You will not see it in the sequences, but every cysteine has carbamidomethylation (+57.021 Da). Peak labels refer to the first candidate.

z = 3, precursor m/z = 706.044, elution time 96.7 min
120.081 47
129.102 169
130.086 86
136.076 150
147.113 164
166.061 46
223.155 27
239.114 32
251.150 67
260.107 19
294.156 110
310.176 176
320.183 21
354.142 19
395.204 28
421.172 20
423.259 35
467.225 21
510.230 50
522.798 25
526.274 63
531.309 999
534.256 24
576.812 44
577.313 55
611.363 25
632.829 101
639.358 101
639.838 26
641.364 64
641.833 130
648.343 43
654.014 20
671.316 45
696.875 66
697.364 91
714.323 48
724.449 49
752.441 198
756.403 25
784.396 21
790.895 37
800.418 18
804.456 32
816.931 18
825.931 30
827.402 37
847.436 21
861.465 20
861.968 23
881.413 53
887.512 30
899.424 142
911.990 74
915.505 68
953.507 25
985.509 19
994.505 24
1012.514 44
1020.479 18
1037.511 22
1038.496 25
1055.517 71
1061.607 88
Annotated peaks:
y9++: 531.309
y2+: 310.176
a1+: 129.102
y1+: 147.113
Y immonium: 136.076
b2+: 294.156
internal PRSGQI: 639.358
y9+: 1061.607
y1-NH3+: 130.086
y16++: 911.990
b9+: 1055.517
internal PRSGQ: 526.274
b4+: 510.230
b6+: 714.323
F immonium: 120.081
b14++: 790.895
b7+: 827.402
y3+: 423.259
internal HT: 239.114
b3+: 395.204
y9-NH3++: 522.798
y15++ M+1: 861.968
b9-H2O+: 1037.511
b15++: 847.436
internal TDFG: 421.172
y17+++: 654.014
y15++: 861.465
b17++: 985.509
internal HTD: 354.142
Assignment: [Carbamyl]-IHTDFGIIDPRSGQILYK - 0.85
Modified residues: carbamylation on the N-terminus | Elemental formula: C96H150N26O28 | Share of listed intensity explained: 61% | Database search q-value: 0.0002 | Precursor neutral mass: 2115.110 Da | Order taken from the database: F5-G6, I8-D9, P10-Q14

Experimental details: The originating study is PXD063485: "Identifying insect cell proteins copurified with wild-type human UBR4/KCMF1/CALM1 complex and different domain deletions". Species of origin: Trichoplusia ni. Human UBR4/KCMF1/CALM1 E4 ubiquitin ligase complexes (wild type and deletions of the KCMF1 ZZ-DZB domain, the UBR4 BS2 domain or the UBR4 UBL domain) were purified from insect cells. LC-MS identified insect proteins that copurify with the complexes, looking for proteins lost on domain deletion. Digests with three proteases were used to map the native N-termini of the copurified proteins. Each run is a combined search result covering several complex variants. Proteolytic enzyme: trypsin. How were the spectra acquired? On Orbitrap Exploris 480, using HCD.